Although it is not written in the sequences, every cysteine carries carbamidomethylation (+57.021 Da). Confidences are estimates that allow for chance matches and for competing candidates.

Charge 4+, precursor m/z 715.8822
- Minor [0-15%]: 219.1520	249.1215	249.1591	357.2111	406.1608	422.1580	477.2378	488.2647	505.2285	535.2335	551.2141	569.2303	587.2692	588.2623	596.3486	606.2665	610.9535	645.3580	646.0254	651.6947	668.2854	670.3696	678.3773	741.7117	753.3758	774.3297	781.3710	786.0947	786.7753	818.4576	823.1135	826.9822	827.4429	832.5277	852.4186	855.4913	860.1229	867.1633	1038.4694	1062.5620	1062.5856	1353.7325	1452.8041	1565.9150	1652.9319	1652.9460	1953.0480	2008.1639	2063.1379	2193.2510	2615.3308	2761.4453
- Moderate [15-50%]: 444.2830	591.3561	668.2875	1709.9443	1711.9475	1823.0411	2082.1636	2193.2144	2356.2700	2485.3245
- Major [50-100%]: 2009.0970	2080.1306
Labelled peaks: y4 = 444.2830, y5 = 591.3561, y7 = 832.5277, y9 = 1062.5856, y11 = 1353.7325, y12 = 1452.8041, y13 = 1565.9150, y14 = 1652.9319, y14(2+) = 826.9822, y15 = 1709.9443, y15(2+) = 855.4913, y16 = 1823.0411, y18 = 2009.0970, y18(3+) = 670.3696, y19 = 2080.1306, y20 = 2193.2144, y21 = 2356.2700, y21(3+) = 786.0947, y22 = 2485.3245, y24 = 2761.4453, b4 = 505.2285, b5 = 668.2875, b6 = 781.3710, b7 = 852.4186, b9 = 1038.4694, y14-17(2+) = 818.4576, y19-17 = 2063.1379, a2 = 219.1520, a4 = 477.2378, a6 = 753.3758, int(N[+0.9840]KI) = 357.2111, int(FEE) = 406.1608, int(EEY) = 422.1580
Top hit: VFEEYLAGELGSLVYKDN[+0.9840]KIFPSIK
Posterior probability: 95%
Competing matches: n/a
Mods: deamidation on N18
Calculated mass: 2859.4946 Da
Precursor mass error: +1.8 ppm
Matched intensity: 72%
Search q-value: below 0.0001

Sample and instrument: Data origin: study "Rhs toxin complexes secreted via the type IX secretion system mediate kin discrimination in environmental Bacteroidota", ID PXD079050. Sampled organism(s): Chryseobacterium nematophagum. Experimental condition: material: culture supernatant (secreted proteins); genotype: wild type; time: overnight culture; extract: TCA precipitation. enzyme=trypsin. Instrument | timsTOF HT.